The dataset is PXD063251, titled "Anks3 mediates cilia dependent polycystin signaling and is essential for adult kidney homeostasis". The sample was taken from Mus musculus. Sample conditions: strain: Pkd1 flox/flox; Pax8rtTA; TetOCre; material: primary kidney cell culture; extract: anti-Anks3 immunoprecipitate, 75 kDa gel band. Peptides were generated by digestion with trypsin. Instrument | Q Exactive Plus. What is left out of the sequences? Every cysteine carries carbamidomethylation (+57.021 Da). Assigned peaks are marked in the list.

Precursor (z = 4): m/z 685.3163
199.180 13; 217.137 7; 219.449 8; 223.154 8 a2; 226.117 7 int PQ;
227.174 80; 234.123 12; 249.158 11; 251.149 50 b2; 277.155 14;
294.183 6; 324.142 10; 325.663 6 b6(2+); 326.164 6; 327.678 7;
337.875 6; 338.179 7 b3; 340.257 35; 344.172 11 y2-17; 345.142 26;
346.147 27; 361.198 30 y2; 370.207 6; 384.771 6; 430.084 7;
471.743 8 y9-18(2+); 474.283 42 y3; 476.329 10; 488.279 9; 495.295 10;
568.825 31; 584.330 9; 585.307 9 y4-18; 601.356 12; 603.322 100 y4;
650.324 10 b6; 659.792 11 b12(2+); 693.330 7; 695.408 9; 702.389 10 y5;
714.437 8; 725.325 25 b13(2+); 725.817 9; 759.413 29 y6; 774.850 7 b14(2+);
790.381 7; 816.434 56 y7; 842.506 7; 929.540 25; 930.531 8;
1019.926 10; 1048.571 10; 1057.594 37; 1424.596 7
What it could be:
* LHSSPQM(+15.99)AAQHNMVDDGSGGVEIWR (0.75)
* LHSSPQMAAQHNM(+15.99)VDDGSGGVEIWR (0.25)
From protein: Scinderin (Scin, Q60604)
Species: Mus musculus
Neutral mass: 2737.236 Da
Another precursor seems to contribute: ALQGASQIIAEIR (2+), giving b4 370.207, y4 488.279, y7 842.506, y8 929.540, y10 1057.594